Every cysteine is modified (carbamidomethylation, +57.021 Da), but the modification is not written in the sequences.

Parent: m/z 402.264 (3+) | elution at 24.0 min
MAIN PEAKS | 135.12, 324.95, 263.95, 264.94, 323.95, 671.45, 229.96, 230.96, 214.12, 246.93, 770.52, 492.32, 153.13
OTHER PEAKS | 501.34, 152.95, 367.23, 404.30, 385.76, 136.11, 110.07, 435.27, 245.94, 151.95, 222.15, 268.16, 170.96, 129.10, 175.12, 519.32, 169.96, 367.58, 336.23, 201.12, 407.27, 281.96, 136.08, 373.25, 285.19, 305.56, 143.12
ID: SK[Label:13C(6)]GGVVGIK[Label:13C(6)]VDK[Label:13C(6)]
Est. probability: 0.99
Modified residues: a heavy SILAC label on K2, a heavy SILAC label on K9 and a heavy SILAC label on K12
Chemical formula: C34[13C]18H95N15O16
Bond coverage: 8 of 11
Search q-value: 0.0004
Measured neutral mass: 1203.770 Da
What each peak is: y1 (153.13), y2 (268.16), y3 (367.23), y4 (501.34), y6 (671.45), y6++ (336.23), y7 (770.52), y7++ (385.76), y10++ (492.32), y11+++ (373.25), b2 (222.15), b5 (435.27), y1-H2O (135.12), y1-NH3 (136.11), a5 (407.27), int(GGV) (214.12), int(VGIK[Label:13C(6)]) (404.30)

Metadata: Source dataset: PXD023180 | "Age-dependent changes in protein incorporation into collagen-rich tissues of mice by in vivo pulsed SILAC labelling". The sample comes from Mus musculus. Sample conditions: treatment: pulsed SILAC heavy lysine diet. For digestion, trypsin was used. For these spectra the fragmentation method was HCD.